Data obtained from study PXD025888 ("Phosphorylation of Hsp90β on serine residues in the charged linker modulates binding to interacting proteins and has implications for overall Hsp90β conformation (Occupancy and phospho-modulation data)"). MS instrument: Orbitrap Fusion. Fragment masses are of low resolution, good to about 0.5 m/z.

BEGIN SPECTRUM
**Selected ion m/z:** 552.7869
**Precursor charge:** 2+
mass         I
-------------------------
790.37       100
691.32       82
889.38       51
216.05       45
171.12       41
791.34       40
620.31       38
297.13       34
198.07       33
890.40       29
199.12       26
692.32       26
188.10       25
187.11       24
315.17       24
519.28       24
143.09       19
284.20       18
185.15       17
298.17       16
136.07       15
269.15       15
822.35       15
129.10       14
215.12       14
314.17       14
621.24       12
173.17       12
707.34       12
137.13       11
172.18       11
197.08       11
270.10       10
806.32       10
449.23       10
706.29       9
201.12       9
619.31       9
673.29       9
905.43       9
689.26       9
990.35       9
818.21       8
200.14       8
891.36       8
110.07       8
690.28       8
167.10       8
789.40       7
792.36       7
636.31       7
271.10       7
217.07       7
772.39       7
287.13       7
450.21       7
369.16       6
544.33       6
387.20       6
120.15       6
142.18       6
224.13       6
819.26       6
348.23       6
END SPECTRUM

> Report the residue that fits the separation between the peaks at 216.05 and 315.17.
For a gap of 99.12, the match is valine (V), with residue mass 99.07.

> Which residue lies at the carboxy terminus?
R (arginine).

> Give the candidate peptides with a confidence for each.
#1 NTVVATGGYGR(+10) - confident, 99%

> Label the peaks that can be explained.
136.07 → Y immonium
167.10 → y1-H2O
185.15 → y1
188.10 → a2
198.07 → b2-H2O
216.05 → b2
224.13 → y2-H2O
287.13 → a3
297.13 → b3-H2O
315.17 → b3
387.20 → y3-H2O
519.28 → y5
620.31 → y6
621.24 → y6 13C
673.29 → y7-H2O
691.32 → y7
692.32 → y7 13C
772.39 → y8-H2O
790.37 → y8
791.34 → y8 13C
889.38 → y9
890.40 → y9 13C

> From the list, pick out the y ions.
y1, y5, y6, y7, y8 and y9.

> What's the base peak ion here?
The peak at m/z 790.37 is y8: the last 8 residues (VATGGYGR), charge 1+.

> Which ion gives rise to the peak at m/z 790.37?
It is y8 at m/z 790.37: the last 8 residues (VATGGYGR), charge 1+.